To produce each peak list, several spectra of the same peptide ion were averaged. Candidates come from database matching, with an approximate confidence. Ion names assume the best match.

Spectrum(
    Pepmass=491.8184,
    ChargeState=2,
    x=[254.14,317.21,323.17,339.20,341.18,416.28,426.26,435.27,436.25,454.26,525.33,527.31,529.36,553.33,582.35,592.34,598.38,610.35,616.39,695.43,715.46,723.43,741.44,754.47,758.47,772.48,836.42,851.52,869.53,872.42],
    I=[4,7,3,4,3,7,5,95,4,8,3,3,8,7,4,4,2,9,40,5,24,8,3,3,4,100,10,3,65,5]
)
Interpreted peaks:
772.48	y8
435.27	y9++
869.53	y9
616.39	y6
715.46	y7
723.43	b8
529.36	y5
454.26	b5
317.21	y3
416.28	y4
553.33	int. PGVSLV
695.43	a8
426.26	y9-H2O++
436.25	b5-H2O
254.14	int. PGV
341.18	int. PGVS
754.47	y8-H2O
851.52	y9-H2O
598.38	y6-H2O
Peptide call: IPGVSLVGLK
Chance of being right: 0.99
Modified residues: none | Share of listed intensity explained: 89% | Order not shown by the fragments: L9-K10

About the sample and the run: The material is from Zea mays. The spectra were recorded with CID fragmentation.